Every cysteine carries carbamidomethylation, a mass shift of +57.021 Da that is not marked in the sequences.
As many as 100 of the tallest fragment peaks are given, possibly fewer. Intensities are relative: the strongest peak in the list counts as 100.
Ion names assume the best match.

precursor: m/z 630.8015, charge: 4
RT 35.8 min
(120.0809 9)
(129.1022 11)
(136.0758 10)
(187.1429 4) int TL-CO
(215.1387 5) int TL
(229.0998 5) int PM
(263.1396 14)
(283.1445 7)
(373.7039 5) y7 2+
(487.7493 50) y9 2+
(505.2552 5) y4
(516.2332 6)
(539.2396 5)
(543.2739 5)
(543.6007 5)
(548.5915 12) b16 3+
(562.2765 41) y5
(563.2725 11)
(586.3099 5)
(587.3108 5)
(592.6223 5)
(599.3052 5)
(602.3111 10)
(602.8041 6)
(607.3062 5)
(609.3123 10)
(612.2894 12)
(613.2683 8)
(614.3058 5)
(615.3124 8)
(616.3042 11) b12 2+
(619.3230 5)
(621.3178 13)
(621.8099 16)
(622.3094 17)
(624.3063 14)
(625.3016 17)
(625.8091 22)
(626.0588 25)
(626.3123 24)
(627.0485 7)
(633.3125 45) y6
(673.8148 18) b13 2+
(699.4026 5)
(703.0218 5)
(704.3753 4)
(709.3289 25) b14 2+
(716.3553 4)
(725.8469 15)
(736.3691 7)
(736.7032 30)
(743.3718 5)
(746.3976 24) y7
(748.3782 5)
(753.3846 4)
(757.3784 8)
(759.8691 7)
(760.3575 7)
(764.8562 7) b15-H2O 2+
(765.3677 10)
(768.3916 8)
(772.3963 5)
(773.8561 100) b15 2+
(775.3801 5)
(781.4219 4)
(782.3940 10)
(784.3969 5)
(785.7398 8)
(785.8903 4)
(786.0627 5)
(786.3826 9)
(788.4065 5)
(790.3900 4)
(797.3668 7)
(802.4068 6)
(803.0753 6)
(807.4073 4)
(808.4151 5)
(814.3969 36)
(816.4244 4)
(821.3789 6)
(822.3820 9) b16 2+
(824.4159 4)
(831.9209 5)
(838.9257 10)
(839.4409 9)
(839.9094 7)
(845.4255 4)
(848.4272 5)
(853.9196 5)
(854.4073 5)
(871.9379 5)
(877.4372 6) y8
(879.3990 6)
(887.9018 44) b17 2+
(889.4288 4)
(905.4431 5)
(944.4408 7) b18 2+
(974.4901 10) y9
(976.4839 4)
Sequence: GPWRPGHGGDTLDAEPMLAGCVAR (0.90)
Molecular formula: C107H166N34O33S2 | Error: -1.2 ppm | Precursor neutral mass: 2519.177 Da | Residues whose order the peaks leave open: G1-L12, C21-R24

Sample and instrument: Conditions of this sample: run type: standard. Ions fragmented via HCD. The peptides are synthetic standards.